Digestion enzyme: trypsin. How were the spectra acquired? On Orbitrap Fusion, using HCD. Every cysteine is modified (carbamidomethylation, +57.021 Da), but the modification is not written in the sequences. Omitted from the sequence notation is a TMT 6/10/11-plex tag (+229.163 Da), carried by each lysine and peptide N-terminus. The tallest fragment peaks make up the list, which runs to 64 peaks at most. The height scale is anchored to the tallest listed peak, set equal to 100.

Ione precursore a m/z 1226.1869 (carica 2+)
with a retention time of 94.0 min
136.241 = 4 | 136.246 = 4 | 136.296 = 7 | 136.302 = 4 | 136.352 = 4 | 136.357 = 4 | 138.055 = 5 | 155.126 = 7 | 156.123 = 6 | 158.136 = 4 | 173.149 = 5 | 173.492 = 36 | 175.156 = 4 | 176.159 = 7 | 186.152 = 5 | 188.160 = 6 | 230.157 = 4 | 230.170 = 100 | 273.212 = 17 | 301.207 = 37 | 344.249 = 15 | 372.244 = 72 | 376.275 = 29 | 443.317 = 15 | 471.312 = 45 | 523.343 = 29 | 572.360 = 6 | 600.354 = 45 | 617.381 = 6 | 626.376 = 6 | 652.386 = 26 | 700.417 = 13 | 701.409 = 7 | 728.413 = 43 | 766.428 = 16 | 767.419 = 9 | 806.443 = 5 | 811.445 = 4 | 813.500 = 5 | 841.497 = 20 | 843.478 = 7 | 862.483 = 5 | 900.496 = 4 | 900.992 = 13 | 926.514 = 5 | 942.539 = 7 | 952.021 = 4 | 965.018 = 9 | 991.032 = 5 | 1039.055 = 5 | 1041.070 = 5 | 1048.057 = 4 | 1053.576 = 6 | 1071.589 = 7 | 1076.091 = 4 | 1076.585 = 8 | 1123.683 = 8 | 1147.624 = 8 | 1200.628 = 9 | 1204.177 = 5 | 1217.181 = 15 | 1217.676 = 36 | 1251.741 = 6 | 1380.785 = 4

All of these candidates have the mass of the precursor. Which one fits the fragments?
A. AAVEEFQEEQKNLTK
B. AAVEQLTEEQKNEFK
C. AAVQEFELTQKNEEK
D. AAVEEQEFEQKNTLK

B, AAVEQLTEEQKNEFK. Count the b and y ions that match: 8 for A, 23 for B, 8 for C and 8 for D.

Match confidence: 99%
Peaks accounted for: 376.275 is y1, 523.343 is y2, 652.386 is y3, 766.428 is y4, 1123.683 is y5, 1251.741 is y6, 1380.785 is y7, 862.483 is y10++, 926.514 is y11++, 991.032 is y12++, 1076.091 is y14++, 301.207 is b1, 372.244 is b2, 471.312 is b3, 600.354 is b4, 728.413 is b5, 841.497 is b6, 942.539 is b7, 1071.589 is b8, 1200.628 is b9, 843.478 is b11++, 900.496 is b12++, 965.018 is b13++, 1053.576 is b8-H2O, 273.212 is a1, 344.249 is a2, 443.317 is a3, 572.360 is a4, 700.417 is a5, 813.500 is a6, 1217.181 is precursor-H2O++, 1217.676 is precursor-NH3++, 230.170 is tag ion, 1076.585 is y14++ 13C